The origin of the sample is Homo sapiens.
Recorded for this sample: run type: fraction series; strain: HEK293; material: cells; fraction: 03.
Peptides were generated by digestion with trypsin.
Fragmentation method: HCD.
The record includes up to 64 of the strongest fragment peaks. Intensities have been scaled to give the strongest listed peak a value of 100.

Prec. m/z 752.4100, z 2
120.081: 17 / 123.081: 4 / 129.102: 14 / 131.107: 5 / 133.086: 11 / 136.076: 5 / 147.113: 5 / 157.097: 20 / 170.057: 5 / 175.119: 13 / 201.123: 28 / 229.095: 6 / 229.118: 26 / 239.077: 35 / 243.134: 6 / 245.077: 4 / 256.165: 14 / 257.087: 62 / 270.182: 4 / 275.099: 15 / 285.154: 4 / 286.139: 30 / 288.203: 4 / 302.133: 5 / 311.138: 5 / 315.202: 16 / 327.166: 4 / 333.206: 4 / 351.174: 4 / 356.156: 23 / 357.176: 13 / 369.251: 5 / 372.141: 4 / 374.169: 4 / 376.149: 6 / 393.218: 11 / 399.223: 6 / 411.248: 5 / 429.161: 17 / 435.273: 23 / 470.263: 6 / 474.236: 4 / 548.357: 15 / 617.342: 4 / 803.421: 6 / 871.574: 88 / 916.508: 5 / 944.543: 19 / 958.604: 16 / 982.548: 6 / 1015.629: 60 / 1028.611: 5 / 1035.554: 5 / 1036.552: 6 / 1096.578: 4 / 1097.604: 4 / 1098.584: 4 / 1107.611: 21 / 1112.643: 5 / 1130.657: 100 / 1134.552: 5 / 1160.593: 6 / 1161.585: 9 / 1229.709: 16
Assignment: (+43.01)-GSSVDGSPLLLFLR (0.99)
PTMs: carbamylation on the N-terminus
Elemental formula: C67H110N18O21
Calculated mass: 1502.8093 Da
Precursor mass error: -2.6 ppm
Share of listed intensity explained: 52%
Bonds covered: 9 of 13
From protein: Nucleolar protein 9 (NOP9, Q86U38)
Protein positions: 311-324
Neutral mass: 1502.805 Da
Order not fixed by the main ion series: G1-S3, P8-L10
Explained peaks:
- 120.08: immonium F
- 170.06: b2-H2O
- 175.12: y1
- 257.09: b3-H2O
- 275.10: b3
- 288.20: y2
- 302.13: internal-SVD
- 356.16: b4-H2O
- 374.17: b4
- 435.27: y3
- 548.36: y4
- 871.57: y7
- 958.60: y8
- 1015.63: y9
- 1112.64: y10-H2O
- 1130.66: y10
- 1229.71: y11